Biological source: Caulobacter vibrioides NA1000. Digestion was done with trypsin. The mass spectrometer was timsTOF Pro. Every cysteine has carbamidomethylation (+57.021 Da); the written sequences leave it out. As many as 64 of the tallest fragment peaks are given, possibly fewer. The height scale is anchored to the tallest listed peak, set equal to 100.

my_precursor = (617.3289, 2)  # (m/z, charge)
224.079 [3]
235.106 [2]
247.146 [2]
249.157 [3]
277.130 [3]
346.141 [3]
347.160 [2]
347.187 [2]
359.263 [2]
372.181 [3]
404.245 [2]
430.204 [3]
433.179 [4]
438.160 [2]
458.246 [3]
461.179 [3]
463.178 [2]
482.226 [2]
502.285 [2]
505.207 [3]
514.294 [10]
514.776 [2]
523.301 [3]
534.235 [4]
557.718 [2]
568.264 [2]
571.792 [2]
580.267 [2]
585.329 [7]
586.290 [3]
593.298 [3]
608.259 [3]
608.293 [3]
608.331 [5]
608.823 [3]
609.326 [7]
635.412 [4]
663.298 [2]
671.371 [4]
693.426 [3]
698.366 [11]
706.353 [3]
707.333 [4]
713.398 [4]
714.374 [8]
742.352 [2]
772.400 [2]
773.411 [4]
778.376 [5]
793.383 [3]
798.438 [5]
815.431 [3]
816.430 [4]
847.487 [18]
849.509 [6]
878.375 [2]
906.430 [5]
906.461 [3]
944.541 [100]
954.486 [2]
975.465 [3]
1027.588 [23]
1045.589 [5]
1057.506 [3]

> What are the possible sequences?
1) GMTPPDYLLVK 99%

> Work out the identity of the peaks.
y3 = 359.263; y5 = 635.412; y7 = 847.487; y8 = 944.541; y9 = 1045.589; y9^2+ = 523.301; y9-H2O = 1027.588; y9-H2O^2+ = 514.294; prec-H2O^2+ = 608.331; prec-NH3^2+ = 608.823